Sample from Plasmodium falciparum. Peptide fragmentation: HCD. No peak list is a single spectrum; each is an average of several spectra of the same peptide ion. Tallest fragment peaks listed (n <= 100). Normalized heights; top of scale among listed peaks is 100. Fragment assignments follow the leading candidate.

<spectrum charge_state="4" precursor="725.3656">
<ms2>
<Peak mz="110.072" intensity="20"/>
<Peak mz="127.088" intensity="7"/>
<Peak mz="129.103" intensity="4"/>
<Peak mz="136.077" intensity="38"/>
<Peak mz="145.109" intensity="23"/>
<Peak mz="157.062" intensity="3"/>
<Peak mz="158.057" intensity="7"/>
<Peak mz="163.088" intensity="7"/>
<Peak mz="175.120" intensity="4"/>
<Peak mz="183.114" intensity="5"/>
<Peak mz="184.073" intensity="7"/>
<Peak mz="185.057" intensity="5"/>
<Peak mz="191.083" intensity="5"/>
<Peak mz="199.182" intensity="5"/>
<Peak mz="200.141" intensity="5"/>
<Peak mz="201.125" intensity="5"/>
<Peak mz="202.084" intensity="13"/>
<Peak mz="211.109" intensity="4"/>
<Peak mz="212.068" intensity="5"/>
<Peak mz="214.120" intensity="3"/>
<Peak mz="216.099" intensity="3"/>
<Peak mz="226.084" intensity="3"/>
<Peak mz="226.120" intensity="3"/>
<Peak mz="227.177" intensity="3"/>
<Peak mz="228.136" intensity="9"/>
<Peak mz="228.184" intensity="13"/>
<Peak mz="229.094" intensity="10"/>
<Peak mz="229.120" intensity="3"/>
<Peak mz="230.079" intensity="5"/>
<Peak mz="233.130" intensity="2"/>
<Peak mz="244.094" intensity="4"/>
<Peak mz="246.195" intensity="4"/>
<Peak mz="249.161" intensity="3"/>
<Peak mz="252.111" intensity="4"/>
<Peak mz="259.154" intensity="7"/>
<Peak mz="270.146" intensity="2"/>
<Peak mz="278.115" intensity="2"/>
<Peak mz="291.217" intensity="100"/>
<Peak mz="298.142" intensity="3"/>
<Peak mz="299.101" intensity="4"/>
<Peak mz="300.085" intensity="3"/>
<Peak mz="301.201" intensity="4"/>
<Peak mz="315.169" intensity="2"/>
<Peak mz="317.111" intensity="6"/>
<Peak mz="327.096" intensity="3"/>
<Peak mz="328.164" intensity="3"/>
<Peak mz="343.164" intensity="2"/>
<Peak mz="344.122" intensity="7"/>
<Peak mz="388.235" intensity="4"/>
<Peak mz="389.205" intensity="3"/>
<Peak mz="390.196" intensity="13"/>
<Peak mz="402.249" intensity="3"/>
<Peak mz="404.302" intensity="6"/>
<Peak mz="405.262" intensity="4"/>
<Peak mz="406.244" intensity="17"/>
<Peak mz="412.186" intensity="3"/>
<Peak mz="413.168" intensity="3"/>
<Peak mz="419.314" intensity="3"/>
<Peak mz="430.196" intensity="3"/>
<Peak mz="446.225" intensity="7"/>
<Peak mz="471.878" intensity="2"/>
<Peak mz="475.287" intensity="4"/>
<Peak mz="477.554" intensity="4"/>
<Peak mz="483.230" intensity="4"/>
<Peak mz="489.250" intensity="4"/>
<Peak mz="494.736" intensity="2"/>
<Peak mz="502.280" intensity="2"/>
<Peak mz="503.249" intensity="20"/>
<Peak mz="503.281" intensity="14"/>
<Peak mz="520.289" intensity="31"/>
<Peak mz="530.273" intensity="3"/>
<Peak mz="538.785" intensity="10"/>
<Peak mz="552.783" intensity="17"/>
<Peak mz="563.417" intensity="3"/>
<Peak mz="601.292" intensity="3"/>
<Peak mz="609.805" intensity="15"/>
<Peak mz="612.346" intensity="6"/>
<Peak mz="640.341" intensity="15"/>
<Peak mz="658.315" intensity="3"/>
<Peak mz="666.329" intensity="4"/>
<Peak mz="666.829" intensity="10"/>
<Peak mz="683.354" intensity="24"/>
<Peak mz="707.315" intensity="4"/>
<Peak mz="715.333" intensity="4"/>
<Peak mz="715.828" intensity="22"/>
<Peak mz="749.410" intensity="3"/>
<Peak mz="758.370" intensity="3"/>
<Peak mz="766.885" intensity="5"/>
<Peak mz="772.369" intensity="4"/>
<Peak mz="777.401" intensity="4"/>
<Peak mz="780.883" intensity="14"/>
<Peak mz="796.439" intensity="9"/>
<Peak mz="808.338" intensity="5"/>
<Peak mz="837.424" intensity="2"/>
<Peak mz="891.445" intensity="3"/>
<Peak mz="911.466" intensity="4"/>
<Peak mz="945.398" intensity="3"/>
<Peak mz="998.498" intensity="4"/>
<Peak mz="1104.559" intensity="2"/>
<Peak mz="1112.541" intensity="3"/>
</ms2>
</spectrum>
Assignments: y_1 +K(+144.10) at 291.217; y_2 +D at 406.244; y_3 +N at 520.289; y_4 +Y at 683.354; y_5 +L at 796.439; y_6 +D at 911.466; y_7 +S at 998.498; y_8 +N at 1112.541; b_1 +(+144.10)-N at 259.154; b_2 +M at 390.196; b_3 +I at 503.281; b_4 +H at 640.341; b_5 +H at 777.401; b_5(2+) at 389.205; b_6 +N at 891.445; b_6(2+) at 446.225; b_7(2+) +N at 503.249; b_8 +V at 1104.559; b_8(2+) at 552.783; b_9(2+) +N at 609.805; b_10(2+) +N at 666.829; b_11(3+) +D at 483.230; b_12(2+) +L at 780.883; b_13(2+) +L at 837.424; y_2-H2O at 388.235; y_3-H2O at 502.280; y_4-NH3 at 666.329; b_7-NH3(2+) at 494.736; b_9-NH3(2+) at 601.292; b_10-NH3(2+) at 658.315; b_11-H2O(2+) at 715.333; b_11-NH3(2+) at 715.828; b_12-NH3(2+) at 772.369; a_3 at 475.287; a_4 at 612.346; a_5 at 749.410; NS-H2O internal at 184.073; LL-CO internal at 199.182; LN-CO internal at 200.141; DL-CO internal at 201.125; NS internal at 202.084; NV internal at 214.120; LL internal at 227.177; LN internal at 228.136; NN internal at 229.094; DL internal at 229.120; ND internal at 230.079; HN internal at 252.111; YN internal at 278.115; NSD-H2O internal at 299.101; LNS internal at 315.169; NSD internal at 317.111; NNV internal at 328.164; NDL internal at 343.164; NND internal at 344.122; LNSD internal at 430.196; imm H at 110.072; imm Y at 136.077; tag ion at 145.109
First choice: (+144.10)-NMIHHNNVNNDLLLNSDLYNDK(+144.10) (almost certain)
Chemical formula: C118[13C]6H196N36[15N]2O40S
Calculated mass: 2897.4334 Da
Intensity explained: 77%